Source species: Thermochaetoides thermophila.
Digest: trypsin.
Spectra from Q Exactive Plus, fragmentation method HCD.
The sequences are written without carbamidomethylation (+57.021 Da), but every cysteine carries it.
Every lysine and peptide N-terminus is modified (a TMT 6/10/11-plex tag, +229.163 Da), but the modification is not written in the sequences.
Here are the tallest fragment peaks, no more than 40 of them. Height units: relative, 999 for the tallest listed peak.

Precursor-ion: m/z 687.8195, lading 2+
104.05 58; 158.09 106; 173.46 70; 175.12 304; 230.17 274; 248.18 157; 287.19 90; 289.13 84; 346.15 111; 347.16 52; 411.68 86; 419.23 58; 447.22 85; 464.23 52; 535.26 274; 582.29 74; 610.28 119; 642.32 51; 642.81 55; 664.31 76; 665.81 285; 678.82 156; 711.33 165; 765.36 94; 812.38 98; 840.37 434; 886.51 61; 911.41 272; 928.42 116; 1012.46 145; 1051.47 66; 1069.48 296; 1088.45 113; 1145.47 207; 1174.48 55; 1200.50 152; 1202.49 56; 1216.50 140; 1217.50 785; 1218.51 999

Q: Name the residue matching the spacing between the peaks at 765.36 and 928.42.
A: Gap 163.06: tyrosine (Y), residue mass 163.06.

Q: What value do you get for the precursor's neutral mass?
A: 1373.624 Da, where the mass equals 2 times (m/z − 1.00728).

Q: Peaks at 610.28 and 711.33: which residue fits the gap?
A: The interval measures 101.05 and matches threonine (T), residue mass 101.05.

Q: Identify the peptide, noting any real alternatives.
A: GCYTEATGMR
Posterior probability: 99%

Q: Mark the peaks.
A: {"175.12": "y(1)+", "464.23": "y(4)+", "535.26": "y(5)+", "664.31": "y(6)+", "765.36": "y(7)+", "928.42": "y(8)+", "1088.45": "y(9)+", "287.19": "b(1)+", "447.22": "b(2)+", "610.28": "b(3)+", "711.33": "b(4)+", "840.37": "b(5)+", "911.41": "b(6)+", "1012.46": "b(7)+", "1069.48": "b(8)+", "158.09": "y(1)-NH3+", "289.13": "y(2)-NH3+", "346.15": "y(3)-NH3+", "1051.47": "b(8)-H2O+", "419.23": "a(2)+", "582.29": "a(3)+", "812.38": "a(5)+", "678.82": "parent-H2O++", "104.05": "M immonium", "230.17": "tag ion"}

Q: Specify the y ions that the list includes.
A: y1, y4, y5, y6, y7, y8 and y9.

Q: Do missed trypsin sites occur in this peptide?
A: No missed sites.

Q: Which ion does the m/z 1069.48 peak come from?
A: The ion observed at m/z 1069.48 is b(8)+. It represents the first 8 residues (GCYTEATG), charge 1+.